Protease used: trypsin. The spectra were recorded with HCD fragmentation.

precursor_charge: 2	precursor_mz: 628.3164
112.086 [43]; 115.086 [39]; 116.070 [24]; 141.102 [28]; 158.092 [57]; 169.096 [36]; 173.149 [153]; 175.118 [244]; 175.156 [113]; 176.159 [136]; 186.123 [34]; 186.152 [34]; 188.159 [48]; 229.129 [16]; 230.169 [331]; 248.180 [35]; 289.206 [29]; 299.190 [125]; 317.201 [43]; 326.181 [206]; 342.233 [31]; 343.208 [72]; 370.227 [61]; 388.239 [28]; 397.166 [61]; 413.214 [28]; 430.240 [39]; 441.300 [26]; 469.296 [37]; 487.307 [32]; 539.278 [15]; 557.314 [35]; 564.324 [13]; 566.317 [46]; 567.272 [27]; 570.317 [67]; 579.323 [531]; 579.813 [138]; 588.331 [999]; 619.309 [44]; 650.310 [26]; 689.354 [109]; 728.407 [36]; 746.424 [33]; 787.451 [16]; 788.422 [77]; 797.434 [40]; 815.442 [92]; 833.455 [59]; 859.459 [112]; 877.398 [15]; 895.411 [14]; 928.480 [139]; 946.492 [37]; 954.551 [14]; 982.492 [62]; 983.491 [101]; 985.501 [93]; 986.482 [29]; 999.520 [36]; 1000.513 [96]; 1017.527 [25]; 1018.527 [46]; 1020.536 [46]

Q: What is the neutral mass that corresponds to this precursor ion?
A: 1254.618 Da, obtained as 2 × (m/z − 1.00728).

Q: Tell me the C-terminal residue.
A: R, that is, arginine.

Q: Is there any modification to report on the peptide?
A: Yes, the peptide is modified: a TMT 6/10/11-plex tag on the N-terminus and phosphorylation on S1.

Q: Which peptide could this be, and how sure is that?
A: [+229.1629]-S[+79.9663]AVTGTSPAR (confidence 99%)

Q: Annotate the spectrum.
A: 112.086: Imm-R-NH3; 158.092: y1-NH3; 175.118: y1; 229.129: y2-NH3; 230.169: cleaved tag; 326.181: y3-NH3; 343.208: y3; 370.227: b2-H3PO4; 397.166: b1; 413.214: y4-NH3; 430.240: y4; 469.296: b3-H3PO4; 539.278: a3; 567.272: b3; 579.323: p-H3PO4(2+); 619.309: p-H2O(2+); 650.310: b4-H2O; 689.354: y7; 728.407: b6-H3PO4; 788.422: y8; 815.442: b7-H3PO4; 859.459: y9; 895.411: b7-H2O